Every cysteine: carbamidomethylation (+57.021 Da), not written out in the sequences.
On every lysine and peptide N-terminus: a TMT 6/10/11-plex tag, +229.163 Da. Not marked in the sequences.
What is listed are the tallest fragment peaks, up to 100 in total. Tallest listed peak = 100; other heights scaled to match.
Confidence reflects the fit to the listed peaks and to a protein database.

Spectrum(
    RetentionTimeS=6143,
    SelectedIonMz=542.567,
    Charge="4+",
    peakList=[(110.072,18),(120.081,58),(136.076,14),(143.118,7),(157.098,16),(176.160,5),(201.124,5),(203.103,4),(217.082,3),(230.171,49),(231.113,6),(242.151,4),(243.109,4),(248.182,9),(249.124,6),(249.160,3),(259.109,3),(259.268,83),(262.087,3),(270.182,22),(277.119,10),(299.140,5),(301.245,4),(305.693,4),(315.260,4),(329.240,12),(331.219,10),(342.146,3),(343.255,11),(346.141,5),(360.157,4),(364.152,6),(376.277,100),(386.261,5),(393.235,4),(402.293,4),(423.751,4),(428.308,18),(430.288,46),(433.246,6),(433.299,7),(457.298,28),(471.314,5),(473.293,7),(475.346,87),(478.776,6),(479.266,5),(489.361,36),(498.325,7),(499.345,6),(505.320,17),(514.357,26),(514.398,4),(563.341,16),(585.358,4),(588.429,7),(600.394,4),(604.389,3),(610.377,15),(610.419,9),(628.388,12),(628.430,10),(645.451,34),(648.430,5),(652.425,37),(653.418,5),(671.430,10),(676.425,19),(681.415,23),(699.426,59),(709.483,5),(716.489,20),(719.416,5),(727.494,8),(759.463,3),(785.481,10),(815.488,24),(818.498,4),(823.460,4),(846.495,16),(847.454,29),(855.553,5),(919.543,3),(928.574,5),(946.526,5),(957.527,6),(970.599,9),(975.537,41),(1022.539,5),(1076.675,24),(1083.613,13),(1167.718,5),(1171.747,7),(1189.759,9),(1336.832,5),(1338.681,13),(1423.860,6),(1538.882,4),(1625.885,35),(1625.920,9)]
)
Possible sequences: {"TVPTAFEFTDIAGIVK": "99%"}
Modified residues: only the fixed ones; Elemental formula: C96[13C]8H165N19[15N]2O28; Calculated monoisotopic mass: 2166.2342 Da; Matched intensity: 47%; Organism: Bacillus subtilis; Measured neutral mass: 2166.239 Da
Fragment assignments:
376.28  y1
475.35  y2
588.43  y3
645.45  y4
716.49  y5
331.22  b1
430.29  b2
628.39  b4
699.43  b5
846.50  b6
975.54  b7
1338.68  b10
628.43  y4-NH3
610.38  b4-H2O
681.42  b5-H2O
957.53  b7-H2O
402.29  a2
499.35  a3
600.39  a4
671.43  a5
818.50  a6
242.15  int. IAG
270.18  int. GIV
346.14  int. FTD-H2O
364.15  int. FTD
120.08  Imm-F
230.17  tag ion

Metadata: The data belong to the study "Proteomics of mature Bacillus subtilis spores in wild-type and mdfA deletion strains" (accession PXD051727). Origin (species): Bacillus subtilis PY79. The sample: strain: PY79; material: mature spores; extract: high pH reversed-phase peptide fraction; fraction: 6. Proteins were cut into peptides with trypsin. The instrument used was Orbitrap Fusion.